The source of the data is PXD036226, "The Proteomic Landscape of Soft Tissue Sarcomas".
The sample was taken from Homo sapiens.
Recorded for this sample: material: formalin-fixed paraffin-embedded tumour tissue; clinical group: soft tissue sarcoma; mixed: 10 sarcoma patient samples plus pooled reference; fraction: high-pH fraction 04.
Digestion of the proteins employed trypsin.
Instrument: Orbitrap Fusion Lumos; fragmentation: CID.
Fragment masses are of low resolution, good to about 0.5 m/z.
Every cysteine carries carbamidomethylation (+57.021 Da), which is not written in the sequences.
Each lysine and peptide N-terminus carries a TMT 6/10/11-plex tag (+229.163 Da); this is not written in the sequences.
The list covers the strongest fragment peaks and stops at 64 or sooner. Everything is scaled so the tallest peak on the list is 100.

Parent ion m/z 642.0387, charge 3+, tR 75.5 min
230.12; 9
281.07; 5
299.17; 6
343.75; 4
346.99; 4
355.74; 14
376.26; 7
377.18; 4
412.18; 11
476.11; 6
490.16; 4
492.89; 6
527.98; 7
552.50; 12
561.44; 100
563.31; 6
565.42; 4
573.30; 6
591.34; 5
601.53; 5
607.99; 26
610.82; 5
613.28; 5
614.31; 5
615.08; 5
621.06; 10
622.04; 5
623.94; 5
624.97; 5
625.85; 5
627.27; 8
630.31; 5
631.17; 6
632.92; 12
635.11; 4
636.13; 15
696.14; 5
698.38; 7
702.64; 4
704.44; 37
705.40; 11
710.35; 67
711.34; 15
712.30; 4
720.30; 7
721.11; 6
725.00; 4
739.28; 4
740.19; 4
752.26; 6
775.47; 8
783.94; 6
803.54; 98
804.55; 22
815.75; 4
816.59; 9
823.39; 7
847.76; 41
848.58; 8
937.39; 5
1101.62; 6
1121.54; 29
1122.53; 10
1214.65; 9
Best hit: FITLVPSNLPHEATR (secure, 99%)
Formula: C85[13C]4H143N22[15N]O24
Mass error: +8.4 ppm
Protein: Cytochrome P450 2E1 (CYP2E1, P05181)
Taxon: Homo sapiens
Observed mass: 1923.094 Da
Order not fixed by the main ion series: F1-T3, P6-S7, E12-R15
Peaks accounted for: {"y6²⁺": 355.74, "y7²⁺": 412.18, "y10-H2O²⁺": 552.50, "y10²⁺": 561.44, "a3": 563.31, "b3-H2O": 573.30, "b3": 591.34, "b9²⁺": 607.99, "y11²⁺": 610.82, "y5": 613.28, "p-H2O³⁺": 636.13, "b4": 704.44, "b4 M+1": 705.40, "y6": 710.35, "y6 M+1": 711.34, "b11²⁺": 725.00, "a5": 775.47, "b5": 803.54, "b5 M+1": 804.55, "y7": 823.39, "y8": 937.39, "b8": 1101.62, "y10": 1121.54, "y10 M+1": 1122.53, "b9": 1214.65}